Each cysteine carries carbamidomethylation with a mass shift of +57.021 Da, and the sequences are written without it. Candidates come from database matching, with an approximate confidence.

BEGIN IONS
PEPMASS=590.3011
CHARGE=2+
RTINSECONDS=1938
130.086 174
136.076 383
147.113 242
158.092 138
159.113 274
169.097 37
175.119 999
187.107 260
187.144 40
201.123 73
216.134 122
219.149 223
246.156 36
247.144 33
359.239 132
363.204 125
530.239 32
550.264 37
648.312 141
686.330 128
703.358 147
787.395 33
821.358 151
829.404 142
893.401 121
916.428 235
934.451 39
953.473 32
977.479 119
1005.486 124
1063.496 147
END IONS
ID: VFERCELAR (0.99)
Modifications: only the fixed ones
Chemical formula: C50H82N16O15S
Calculated monoisotopic mass: 1178.5866 Da
Explained intensity: 49%
Protein: Lysozyme C (LYZ, P61626)
Position in protein: 20-28
Neutral mass: 1178.588 Da
Annotated peaks: y1-NH3 158.092; y1 175.119; a2 219.149; y2 246.156; b2 247.144; y3 359.239; y5 648.312; y6-NH3 787.395; b6 821.358; b7-H2O 916.428; b7 934.451; b8 1005.486; y8-NH3 1063.496

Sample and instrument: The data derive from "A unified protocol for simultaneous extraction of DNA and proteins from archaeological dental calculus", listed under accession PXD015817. Source species: Homo sapiens. Recorded for this sample: material: archaeological dental calculus. The protease used was trypsin. Note that the instrument was Q Exactive.